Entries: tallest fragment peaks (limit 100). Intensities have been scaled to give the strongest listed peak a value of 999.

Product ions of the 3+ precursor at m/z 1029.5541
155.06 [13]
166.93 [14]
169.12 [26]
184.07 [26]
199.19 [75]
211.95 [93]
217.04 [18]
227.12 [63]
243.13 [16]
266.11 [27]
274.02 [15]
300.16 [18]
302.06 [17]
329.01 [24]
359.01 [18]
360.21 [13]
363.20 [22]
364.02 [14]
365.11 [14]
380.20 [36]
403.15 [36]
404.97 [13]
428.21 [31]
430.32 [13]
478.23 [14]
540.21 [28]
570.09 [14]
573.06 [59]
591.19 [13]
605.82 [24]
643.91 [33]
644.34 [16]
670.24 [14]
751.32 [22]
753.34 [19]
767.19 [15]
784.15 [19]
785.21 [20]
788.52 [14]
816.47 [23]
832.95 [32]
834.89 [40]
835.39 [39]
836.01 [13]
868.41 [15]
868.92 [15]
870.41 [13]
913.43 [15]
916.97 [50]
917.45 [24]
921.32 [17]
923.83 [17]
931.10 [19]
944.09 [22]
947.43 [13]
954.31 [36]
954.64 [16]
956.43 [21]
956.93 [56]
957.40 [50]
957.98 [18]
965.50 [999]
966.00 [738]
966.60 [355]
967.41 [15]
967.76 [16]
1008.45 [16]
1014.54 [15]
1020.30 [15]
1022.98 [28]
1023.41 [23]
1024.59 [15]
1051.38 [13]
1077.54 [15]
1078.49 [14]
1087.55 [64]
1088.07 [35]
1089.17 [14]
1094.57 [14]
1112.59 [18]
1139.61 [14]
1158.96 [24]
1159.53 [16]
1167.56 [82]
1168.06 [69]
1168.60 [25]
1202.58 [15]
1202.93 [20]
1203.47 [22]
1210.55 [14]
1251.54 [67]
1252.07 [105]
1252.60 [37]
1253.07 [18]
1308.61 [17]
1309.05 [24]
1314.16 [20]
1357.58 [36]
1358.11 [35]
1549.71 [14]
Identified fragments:
y4	428.21
y15(2+)	832.95
y17(2+)	916.97
y18(2+)	965.50
y19(2+)	1022.98
y20(2+)	1087.55
y21(2+)	1167.56
y22(2+)	1203.47
y23(3+)	834.89
y26(3+)	954.31
b2	227.12
a2	199.19
b23(2+) or y23(2+)	1252.07
Putative peptide: IIFPNPAC(cam)EDPPAVLLEVQGTLQRPVGR
Probability correct: 99%
Precursor error: +0.7 ppm; Explained intensity: 35%; Bond coverage: 10 of 27; Neutral mass: 3085.640 Da; Stretches of unproven order: F3-N5, P12-A13, V14-R24, P25-R28

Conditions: The peptides result from digestion with trypsin. Precursor fragmentation: HCD. Low-resolution MS/MS; allow 0.5 m/z on fragment masses.